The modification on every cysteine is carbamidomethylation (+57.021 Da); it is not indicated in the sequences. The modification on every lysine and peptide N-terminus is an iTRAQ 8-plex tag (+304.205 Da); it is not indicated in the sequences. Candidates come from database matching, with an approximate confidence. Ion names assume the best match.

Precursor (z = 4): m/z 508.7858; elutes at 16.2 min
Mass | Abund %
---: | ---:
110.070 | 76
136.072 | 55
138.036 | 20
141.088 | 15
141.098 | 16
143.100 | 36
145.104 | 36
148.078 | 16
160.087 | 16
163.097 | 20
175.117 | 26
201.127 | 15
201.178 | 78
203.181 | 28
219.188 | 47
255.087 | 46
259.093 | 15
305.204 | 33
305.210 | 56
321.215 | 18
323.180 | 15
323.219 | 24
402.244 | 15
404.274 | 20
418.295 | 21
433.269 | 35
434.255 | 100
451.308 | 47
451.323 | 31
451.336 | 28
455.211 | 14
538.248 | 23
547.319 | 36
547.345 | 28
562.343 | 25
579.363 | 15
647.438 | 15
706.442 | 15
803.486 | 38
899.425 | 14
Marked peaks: [(451.323, "y1"), (706.442, "y4"), (803.486, "y5"), (402.244, "y5^2+"), (434.255, "b1"), (547.345, "b2"), (110.070, "imm. H"), (305.210, "tag ion")]
Proposed peptide: ELVEYGPHPPTGK
Estimated confidence: highly likely
Elemental formula: C79[13C]14H146N22[15N]2O26 | Error: -5.4 ppm | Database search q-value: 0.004 | Protein match: DNA-directed RNA polymerase subunit (Ahy_Scaffold1g107163, A0A444WUU3) | Observed mass: 2031.114 Da

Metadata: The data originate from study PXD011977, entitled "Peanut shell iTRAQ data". Organism(s): Arachis hypogaea. Proteolysis was carried out with trypsin. Mass spectrometer used: TripleTOF 5600.